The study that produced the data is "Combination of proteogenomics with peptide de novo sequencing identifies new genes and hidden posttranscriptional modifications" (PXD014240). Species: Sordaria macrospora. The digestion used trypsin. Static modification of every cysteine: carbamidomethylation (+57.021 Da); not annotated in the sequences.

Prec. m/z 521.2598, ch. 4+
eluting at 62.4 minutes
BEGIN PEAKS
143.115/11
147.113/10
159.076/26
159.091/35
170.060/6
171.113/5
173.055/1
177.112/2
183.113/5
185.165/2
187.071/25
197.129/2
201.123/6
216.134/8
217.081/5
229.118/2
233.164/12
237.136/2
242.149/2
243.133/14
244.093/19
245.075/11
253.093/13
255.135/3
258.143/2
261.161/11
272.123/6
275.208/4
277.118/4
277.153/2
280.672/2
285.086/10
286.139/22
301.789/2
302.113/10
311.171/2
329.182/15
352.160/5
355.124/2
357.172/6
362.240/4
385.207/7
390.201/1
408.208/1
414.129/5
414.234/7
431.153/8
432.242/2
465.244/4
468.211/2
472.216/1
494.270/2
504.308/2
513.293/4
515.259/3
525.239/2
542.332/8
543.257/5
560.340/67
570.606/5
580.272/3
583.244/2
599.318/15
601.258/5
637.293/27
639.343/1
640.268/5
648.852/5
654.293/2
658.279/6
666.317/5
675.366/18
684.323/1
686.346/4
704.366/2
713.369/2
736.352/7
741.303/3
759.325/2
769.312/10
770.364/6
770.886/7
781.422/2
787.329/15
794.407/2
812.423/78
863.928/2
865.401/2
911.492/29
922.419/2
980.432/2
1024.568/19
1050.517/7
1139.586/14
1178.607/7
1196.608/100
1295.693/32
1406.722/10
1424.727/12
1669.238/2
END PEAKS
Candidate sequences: {"GEGLWDEVGDLVHDPTSKK": "very high"}
Mods: none
Error: +1.7 ppm
Cleavages seen: 16 of 18
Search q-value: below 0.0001
Protein: Serine hydrolase domain-containing protein (SMACR_03778, A0A8S8ZE55)
Organism: Sordaria macrospora
Precursor neutral mass: 2081.010 Da
Peak labels: 147.113 [y1] | 275.208 [y2] | 362.240 [y3] | 560.340 [y5] | 280.672 [y5^2+] | 675.366 [y6] | 812.423 [y7] | 911.492 [y8] | 1024.568 [y9] | 1139.586 [y10] | 1196.608 [y11] | 1295.693 [y12] | 1424.727 [y13] | 187.071 [b2] | 244.093 [b3] | 357.172 [b4] | 543.257 [b5] | 658.279 [b6] | 787.329 [b7] | 542.332 [y5-H2O] | 329.182 [y6-H2O^2+] | 794.407 [y7-H2O] | 1178.607 [y11-H2O] | 639.343 [y12-H2O^2+] | 1406.722 [y13-H2O] | 704.366 [y13-NH3^2+] | 525.239 [b5-H2O] | 640.268 [b6-H2O] | 769.312 [b7-H2O] | 159.076 [a2] | 515.259 [a5] | 759.325 [a7] | 171.113 [int GL] | 173.055 [int GD] | 201.123 [int EV-CO] | 216.134 [int SK] | 217.081 [int DE-CO] | 229.118 [int EV] | 245.075 [int DE] | 253.093 [int HD] | 272.123 [int VGD] | 286.139 [int EVG] | 302.113 [int WD] | 352.160 [int VHD] | 385.207 [int VGDL] | 414.234 [int PTSK] | 431.153 [int WDE] | 465.244 [int DLVH] | 472.216 [int GLWD] | 159.091 [immonium W]